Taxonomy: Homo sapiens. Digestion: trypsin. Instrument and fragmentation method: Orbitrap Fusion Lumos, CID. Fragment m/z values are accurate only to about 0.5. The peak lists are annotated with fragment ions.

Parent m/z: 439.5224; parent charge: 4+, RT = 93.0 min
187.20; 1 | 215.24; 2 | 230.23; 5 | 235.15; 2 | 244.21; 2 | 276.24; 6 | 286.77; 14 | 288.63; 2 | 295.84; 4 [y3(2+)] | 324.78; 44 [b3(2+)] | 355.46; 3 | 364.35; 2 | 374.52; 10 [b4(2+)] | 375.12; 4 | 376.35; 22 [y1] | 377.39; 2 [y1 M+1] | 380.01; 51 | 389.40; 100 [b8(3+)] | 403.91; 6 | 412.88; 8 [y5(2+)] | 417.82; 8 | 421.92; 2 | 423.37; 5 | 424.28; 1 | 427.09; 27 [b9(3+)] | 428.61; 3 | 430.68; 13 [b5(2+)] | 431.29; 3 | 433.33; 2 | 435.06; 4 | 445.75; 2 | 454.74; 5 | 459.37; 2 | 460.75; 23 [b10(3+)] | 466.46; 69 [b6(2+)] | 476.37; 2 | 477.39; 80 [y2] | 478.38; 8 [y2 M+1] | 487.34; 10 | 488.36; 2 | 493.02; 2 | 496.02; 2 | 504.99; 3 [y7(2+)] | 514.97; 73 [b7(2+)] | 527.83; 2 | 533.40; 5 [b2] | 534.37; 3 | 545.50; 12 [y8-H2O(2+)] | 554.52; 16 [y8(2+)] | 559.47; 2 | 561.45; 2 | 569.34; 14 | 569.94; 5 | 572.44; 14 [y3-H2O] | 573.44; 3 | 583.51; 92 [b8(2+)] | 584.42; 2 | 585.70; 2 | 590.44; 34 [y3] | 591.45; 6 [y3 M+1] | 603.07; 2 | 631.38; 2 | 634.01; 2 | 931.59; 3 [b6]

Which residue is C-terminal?
K (lysine).

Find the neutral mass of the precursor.
(m/z − 1.00728) × 4 = 1754.060 Da.

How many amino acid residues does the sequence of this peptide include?
11 amino acid residues.

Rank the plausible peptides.
(tmt)-RFDVLAPHLTK(tmt) (almost certain)

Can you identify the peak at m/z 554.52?
Peak at m/z 554.52, assigned y8(2+): the last 8 residues (VLAPHLTK), charge 2+.

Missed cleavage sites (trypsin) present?
It contains 1, located after R1.